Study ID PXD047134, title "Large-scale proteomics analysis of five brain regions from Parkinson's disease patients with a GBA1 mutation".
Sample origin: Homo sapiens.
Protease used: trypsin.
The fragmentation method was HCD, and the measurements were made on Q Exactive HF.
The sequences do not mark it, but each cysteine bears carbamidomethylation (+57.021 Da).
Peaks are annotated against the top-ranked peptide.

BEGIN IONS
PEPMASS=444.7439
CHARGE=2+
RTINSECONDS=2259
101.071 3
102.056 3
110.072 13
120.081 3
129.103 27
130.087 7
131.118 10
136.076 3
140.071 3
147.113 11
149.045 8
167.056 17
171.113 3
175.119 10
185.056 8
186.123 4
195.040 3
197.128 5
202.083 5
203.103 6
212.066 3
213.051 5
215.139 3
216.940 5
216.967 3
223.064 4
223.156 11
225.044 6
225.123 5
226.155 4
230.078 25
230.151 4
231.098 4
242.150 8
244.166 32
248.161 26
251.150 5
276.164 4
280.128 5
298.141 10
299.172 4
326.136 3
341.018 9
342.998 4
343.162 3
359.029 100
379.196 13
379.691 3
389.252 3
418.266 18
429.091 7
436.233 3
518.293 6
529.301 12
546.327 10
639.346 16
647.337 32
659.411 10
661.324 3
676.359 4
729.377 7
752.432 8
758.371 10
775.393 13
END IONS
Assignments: 175.119 [y1 +R], 276.164 [y2 +T], 389.252 [y3 +L], 518.293 [y4 +E], 647.337 [y5 +E], 775.393 [y6 +Q], 242.150 [b2 +IQ], 758.371 [y6-NH3], 379.196 [y6-H2O(2+)], 379.691 [y6-NH3(2+)], 225.123 [b2-NH3], 436.233 [prec-NH3(2+)], 101.071 [Imm-Q], 102.056 [Imm-E]
Proposed peptides:
* IQEELTR, probability 50%
* LQEELTR, probability 50%
Leucine and isoleucine cannot be told apart here.
Likely also present: DNIQGITK (2+), giving 147.113 [y1], 230.078 [b2], 248.161 [y2], 343.162 [b3], 418.266 [y4], 546.327 [y5], 659.411 [y6]